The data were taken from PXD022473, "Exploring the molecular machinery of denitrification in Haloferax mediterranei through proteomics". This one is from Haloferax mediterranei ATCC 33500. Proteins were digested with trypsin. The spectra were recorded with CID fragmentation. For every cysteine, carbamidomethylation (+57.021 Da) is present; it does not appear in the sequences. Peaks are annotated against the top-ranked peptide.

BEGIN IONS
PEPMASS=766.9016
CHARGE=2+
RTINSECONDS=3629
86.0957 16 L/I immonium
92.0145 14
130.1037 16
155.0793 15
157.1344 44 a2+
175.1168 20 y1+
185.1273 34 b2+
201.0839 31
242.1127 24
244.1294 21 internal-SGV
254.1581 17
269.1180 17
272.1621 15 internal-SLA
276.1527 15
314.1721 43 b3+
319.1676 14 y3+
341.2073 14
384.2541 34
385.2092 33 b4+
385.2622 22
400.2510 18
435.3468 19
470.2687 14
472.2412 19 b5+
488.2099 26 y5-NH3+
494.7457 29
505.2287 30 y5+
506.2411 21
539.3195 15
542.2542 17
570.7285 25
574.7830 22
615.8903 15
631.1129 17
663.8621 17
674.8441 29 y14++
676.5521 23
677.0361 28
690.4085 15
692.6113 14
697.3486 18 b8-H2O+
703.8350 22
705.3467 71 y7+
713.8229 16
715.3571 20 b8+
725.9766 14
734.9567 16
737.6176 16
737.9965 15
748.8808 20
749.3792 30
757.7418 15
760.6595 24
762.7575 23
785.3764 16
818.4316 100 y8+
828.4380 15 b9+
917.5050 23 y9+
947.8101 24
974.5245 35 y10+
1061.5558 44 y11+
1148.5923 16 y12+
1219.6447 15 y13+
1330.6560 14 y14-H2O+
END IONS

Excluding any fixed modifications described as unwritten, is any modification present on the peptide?
No modification to report.

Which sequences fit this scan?
LAEASSGVLSLADGSR (0.99)

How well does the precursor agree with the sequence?
The theoretical value, m/z 766.8994, yields a relative error of +2.9 ppm.

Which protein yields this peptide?
Flavin-nucleotide-binding protein (HFX_0936, I3R345), residues 21 to 36.

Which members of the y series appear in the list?
y1, y3, y5, y7, y8, y9, y10, y11, y12, y13 and y14.

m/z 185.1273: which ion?
Ion: b2+. m/z: 185.1273. Corresponds to the first 2 residues (LA), charge 1+.